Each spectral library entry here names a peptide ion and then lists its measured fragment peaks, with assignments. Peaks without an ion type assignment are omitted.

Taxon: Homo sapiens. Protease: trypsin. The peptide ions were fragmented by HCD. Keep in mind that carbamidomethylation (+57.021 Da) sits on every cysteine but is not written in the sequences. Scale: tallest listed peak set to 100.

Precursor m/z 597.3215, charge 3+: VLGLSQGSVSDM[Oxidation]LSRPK
- 129.102 12 y1-18
- 143.118 15 LG-28 internal
- 147.113 8 y1
- 171.114 15 LG internal
- 185.165 82 a2
- 201.123 4 LS internal
- 213.160 35 b2
- 216.098 9 SQ internal
- 244.165 11 y2
- 270.181 17 b3
- 376.154 10 DM[Oxidation]L internal
- 660.832 10 y12^2+
- 672.346 8 y13-64^2+
- 672.851 9 y13-64^2+ iso1
- 704.350 40 y13^2+
- 747.411 9 y6
- 757.405 38 y15-64^2+
- 760.884 10 y14^2+
- 765.384 10 b15-17^2+
- 780.405 11 y15-18^2+
- 780.897 5 y15-17^2+
- 789.400 100 y15^2+
- 845.946 23 y16^2+
- 949.478 15 y8
- 1192.592 11 y11
Confidence: 0.99

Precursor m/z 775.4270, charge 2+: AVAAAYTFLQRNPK
- 101.071 16 Q immonium
- 112.087 4 R-17 immonium
- 115.087 14 AA-28 internal
- 120.081 32 F immonium
- 129.102 100 y1-18
- 130.086 16 y1-17
- 136.076 77 Y immonium
- 143.081 10 AA internal
- 143.118 50 a2
- 147.113 20 y1
- 171.112 30 b2
- 214.118 14 AAA internal
- 226.155 6 y2-18
- 242.149 37 b3
- 244.166 20 y2
- 285.191 5 a4
- 313.185 15 b4
- 755.448 10 y6
- 902.512 10 y7
- 1003.563 13 y8
- 1166.630 13 y9
- 1237.681 8 y10
Confidence: 0.99

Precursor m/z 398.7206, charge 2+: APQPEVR
- 141.103 13 a2
- 151.087 1 b2-18
- 158.093 2 y1-17
- 169.098 7 b2
- 175.120 15 y1
- 198.125 5 PQ-28 internal
- 209.093 3 PE-18 internal
- 226.120 24 PQ internal
- 227.104 3 PE internal
- 250.646 1 y4^2+
- 257.162 3 y2-17
- 274.189 53 y2
- 279.147 3 b3-18
- 297.157 2 b3
- 305.671 10 y5-18^2+
- 326.173 2 PEV internal
- 354.689 3 y6-17^2+
- 363.203 5 y6^2+
- 385.222 3 y3-18
- 403.232 4 y3
- 482.276 2 y4-18
- 483.260 4 y4-17
- 500.285 100 y4
- 610.334 8 y5-18
- 611.320 16 y5-17
- 628.345 16 y5
- 725.399 4 y6
Confidence: 0.99